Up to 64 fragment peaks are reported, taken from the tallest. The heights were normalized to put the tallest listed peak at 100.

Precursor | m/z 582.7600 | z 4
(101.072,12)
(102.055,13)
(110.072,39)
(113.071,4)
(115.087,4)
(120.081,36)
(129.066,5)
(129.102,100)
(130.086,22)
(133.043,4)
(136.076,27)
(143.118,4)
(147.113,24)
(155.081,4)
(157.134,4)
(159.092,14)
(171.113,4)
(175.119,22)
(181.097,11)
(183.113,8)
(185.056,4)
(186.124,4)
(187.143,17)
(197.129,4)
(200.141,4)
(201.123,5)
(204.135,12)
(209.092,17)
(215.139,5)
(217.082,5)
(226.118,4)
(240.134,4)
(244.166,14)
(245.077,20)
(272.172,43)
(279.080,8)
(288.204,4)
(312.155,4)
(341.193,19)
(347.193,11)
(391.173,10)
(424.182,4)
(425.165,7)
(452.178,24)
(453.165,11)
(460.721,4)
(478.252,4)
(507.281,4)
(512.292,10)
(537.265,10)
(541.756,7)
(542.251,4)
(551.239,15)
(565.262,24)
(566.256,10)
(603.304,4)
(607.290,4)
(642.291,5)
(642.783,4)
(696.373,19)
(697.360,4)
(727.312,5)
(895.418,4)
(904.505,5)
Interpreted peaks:
101.072,a1
102.055,imm. E
110.072,imm. H
129.102,y1-H2O
130.086,y1-NH3
133.043,imm. C(cam)
147.113,y1
159.092,imm. W
186.124,y2-H2O
204.135,y2
209.092,b2-NH3
226.118,b2
341.193,y3
452.178,b4-H2O
453.165,b4-NH3
478.252,y4
565.262,b5-H2O
607.290,y5
895.418,y7
Rank 1: QPDELLDSM[Oxidation]SDWC[Carbamidomethyl]KEHHGK
ID confidence: fairly confident
PTMs: oxidation on M9 and carbamidomethylation on C13
Elemental formula: C97H146N28O35S2
Matched intensity: 46%
Protein's organism: Homo sapiens
Observed mass: 2327.011 Da

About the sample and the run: Material from Homo sapiens was analysed. Experimental condition: material: primary fibroblasts; treatment: untreated control; extract: cytoplasmic fraction; method: LC-MS/MS data-dependent, Q Exactive, label-free. Digest: trypsin. Tandem mass spectra were obtained by HCD.